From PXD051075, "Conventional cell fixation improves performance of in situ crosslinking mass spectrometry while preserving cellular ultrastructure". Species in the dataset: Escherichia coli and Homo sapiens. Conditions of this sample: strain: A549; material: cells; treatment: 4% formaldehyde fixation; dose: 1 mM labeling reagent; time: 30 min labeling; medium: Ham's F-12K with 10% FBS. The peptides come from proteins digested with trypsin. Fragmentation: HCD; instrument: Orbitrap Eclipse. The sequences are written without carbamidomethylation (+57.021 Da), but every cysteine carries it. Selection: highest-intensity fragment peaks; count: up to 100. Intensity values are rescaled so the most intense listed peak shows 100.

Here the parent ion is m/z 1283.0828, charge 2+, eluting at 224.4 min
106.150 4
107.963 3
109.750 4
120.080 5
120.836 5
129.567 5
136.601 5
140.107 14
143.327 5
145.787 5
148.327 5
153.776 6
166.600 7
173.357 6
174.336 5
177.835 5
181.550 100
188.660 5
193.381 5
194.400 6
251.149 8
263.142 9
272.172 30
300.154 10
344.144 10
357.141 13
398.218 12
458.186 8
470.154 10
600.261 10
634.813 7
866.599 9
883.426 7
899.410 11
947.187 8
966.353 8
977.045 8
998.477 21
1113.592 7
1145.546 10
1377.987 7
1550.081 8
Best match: no confident match
Measured neutral mass: 2564.151 Da